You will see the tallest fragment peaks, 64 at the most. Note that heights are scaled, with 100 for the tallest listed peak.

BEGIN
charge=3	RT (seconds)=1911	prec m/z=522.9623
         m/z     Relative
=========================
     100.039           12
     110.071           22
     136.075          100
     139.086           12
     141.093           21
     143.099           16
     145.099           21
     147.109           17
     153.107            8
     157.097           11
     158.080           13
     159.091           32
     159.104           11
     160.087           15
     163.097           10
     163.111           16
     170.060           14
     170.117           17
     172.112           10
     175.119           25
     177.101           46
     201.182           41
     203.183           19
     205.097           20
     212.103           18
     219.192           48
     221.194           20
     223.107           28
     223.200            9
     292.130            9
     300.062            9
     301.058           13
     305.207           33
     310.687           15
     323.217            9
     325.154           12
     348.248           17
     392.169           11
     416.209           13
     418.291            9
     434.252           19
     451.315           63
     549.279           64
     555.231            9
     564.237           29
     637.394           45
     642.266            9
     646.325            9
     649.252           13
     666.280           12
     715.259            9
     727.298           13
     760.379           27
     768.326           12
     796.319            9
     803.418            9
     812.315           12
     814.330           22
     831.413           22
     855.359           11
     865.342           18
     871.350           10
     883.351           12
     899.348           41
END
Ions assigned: b2 (549.279); y1 (451.315); y2 (637.394); Imm-W (159.091); b4 (760.379); b5 (831.413); b1 (434.252); y2-NH3++ (310.687); a5 (803.418); b3 (646.325)
Top candidate: [+304.2054]-EDPNAVWK[+304.2054]
Assignment confidence: almost certain
Alternatives: none in contention
PTMs: an iTRAQ 8-plex tag on the N-terminus and an iTRAQ 8-plex tag on K8
Elemental formula: C57[13C]14H111N17[15N]2O20
Monoisotopic mass: 1565.8663 Da
Error: -0.8 ppm
Intensity explained: 23%
Backbone bonds with an ion: 7 of 7
Protein: DnaJ-like protein subfamily C member 13 (C7M84_023836, A0A423U2R8)
Protein's organism: Penaeus vannamei
Measured neutral mass: 1565.865 Da
Residues the ladder does not order: none

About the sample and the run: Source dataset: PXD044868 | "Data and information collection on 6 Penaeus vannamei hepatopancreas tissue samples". The sample was taken from Penaeus vannamei. Recorded for this sample: material: hepatopancreas; treatment: white spot syndrome virus infection; time: 12 h post infection. Protease used: trypsin. Instrument used: Q Exactive HF.